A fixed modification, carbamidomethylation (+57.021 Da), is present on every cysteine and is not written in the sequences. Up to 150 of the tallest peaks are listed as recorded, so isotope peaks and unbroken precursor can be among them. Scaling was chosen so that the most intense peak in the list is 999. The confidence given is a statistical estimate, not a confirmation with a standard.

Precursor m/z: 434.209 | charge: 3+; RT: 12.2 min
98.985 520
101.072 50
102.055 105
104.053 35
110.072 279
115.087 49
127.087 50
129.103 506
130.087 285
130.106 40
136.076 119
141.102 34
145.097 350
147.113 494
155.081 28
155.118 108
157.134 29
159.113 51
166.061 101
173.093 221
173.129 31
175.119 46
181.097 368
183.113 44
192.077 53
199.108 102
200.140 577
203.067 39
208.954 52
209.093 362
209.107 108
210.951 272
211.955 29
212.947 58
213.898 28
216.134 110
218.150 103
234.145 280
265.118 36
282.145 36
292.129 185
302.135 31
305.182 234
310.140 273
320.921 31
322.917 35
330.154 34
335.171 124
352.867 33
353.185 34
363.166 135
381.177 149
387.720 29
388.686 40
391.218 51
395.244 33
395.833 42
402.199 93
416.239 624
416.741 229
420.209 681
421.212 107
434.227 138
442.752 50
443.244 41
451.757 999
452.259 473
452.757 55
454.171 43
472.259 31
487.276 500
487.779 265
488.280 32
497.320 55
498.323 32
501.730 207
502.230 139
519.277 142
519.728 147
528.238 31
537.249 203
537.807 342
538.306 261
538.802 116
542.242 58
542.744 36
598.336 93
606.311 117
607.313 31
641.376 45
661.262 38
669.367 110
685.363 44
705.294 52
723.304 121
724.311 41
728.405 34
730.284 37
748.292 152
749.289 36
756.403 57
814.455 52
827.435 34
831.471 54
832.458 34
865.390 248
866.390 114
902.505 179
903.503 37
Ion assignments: y(1) 147.11; y(2) 218.15; y(3) 305.18; y(4) 420.21; y(5) 519.28; y(6) 606.31; y(9) 865.39; y(10)++ 501.73; y(11)++ 537.25; b(11)++ 542.24; y(1)-H2O 129.10; y(1)-NH3 130.09; y(4)-H2O 402.20; y(11)-H2O++ 528.24; b(3)-NH3 282.15; a(2) 200.14; internal DSV 302.14; Imm-H 110.07; y(1)-H2O isotope 130.11; y(4) isotope 421.21; y(10)++ isotope 502.23; b(11)++ isotope 542.74; y(6) isotope 607.31; y(9) isotope 866.39
Shortlist:
  NIAHGSDSVDSAK [very strong]
Bonds covered: 9 of 12
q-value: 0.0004
Measured neutral mass: 1299.605 Da
Residues whose order the peaks leave open: N1-I2, G5-D7

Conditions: In terms of species, the sample is from Nezara viridula. Conditions of this sample: material: salivary glands; sex and stage: mature female; extract: soluble protein extract, trypsin digest. Enzyme: trypsin. For these measurements the instrument was Q Exactive Plus.